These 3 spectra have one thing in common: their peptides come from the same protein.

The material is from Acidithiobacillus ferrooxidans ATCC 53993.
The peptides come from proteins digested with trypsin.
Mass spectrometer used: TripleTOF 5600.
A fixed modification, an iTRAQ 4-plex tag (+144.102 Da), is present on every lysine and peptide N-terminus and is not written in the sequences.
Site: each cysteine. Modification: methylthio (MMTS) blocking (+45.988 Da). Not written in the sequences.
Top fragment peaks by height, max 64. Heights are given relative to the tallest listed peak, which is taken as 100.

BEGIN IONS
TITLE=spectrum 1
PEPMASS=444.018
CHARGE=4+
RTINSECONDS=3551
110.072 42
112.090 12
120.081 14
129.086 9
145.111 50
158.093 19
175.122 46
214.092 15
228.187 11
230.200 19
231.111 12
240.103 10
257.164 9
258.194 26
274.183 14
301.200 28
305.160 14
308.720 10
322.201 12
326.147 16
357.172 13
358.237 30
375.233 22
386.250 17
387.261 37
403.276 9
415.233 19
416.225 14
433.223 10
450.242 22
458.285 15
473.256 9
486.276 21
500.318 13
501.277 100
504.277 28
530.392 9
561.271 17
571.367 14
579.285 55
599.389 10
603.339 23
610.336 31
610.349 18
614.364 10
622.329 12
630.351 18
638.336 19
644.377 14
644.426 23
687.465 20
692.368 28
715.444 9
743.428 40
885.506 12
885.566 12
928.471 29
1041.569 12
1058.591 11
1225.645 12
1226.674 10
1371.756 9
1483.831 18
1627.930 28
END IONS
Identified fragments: 175.12 y1 | 274.18 y2 | 375.23 y3 | 504.28 y4 | 603.34 y5 | 473.26 y8 2+ | 1058.59 y9 | 622.33 y11 2+ | 415.23 y11 3+ | 258.19 b1 | 530.39 b2 | 644.43 b3 | 358.24 b4 2+ | 885.57 b6 | 158.09 y1-NH3 | 257.16 y2-NH3 | 129.09 y2-NH3 2+ | 486.28 y4-H2O | 928.47 y8-NH3 | 1041.57 y9-NH3 | 1225.65 y11-H2O | 230.20 a1 | 458.29 KNA internal | 571.37 KNAL internal
Sequence: IKNALGERVETVR (prob. 0.99)

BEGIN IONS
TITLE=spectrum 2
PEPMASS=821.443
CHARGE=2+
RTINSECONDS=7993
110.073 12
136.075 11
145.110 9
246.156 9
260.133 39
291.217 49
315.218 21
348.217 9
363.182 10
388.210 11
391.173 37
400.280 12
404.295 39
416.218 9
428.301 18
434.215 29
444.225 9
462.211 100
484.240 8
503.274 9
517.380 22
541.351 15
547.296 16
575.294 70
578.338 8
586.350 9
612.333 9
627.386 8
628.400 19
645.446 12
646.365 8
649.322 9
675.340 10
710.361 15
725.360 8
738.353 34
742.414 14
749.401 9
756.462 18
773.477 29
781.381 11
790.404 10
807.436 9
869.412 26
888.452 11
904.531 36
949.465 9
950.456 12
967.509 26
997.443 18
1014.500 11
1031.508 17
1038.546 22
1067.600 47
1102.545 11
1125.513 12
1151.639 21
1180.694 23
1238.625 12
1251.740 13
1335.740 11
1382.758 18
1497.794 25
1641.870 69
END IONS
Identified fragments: 291.22 y1 | 404.30 y2 | 517.38 y3 | 645.45 y4 | 904.53 y6 | 1067.60 y7 | 1180.69 y8 | 1251.74 y9 | 1382.76 y10 | 260.13 b1 | 391.17 b2 | 462.21 b3 | 575.29 b4 | 738.35 b5 | 869.41 b6 | 997.44 b7 | 1125.51 b8 | 1238.63 b9 | 628.40 y4-NH3 | 756.46 y5-NH3 | 363.18 a2 | 434.22 a3 | 547.30 a4 | 710.36 a5 | 136.08 imm. Y | 145.11 whole tag
Sequence: DMALYMQQLLK (prob. 0.99)

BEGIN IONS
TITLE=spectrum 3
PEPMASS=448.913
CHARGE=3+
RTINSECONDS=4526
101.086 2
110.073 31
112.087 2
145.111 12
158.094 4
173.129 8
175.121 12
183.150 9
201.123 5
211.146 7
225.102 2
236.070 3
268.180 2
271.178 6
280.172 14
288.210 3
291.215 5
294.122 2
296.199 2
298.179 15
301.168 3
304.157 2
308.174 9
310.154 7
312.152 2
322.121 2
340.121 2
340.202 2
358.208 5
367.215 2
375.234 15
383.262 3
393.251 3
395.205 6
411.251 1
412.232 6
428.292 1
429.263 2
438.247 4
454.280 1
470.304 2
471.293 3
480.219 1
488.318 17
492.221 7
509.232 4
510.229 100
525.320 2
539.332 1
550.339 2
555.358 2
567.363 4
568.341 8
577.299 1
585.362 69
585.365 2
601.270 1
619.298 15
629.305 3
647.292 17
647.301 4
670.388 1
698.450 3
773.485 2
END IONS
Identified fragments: 175.12 y1 | 375.23 y3 | 488.32 y4 | 585.37 y5 | 698.45 y6 | 308.17 b1 | 395.21 b2 | 510.23 b3 | 647.29 b4 | 158.09 y1-NH3 | 271.18 y2-NH3 | 358.21 y3-NH3 | 470.30 y4-H2O | 471.29 y4-NH3 | 567.36 y5-H2O | 568.34 y5-NH3 | 492.22 b3-H2O | 367.22 a2 | 619.30 a4 | 173.13 LS-CO internal | 201.12 LS internal | 110.07 imm. H | 112.09 imm. R-NH3
Sequence: YSDHIPLSIR (prob. 0.99)

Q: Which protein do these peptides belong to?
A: Chaperone protein HtpG (htpG, B5EQZ5).

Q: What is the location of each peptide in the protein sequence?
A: YSDHIPLSIR (202-211), IKNALGERVETVR (517-529), DMALYMQQLLK (547-557).

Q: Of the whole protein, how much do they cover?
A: In residues: 34 of 629, or 5%.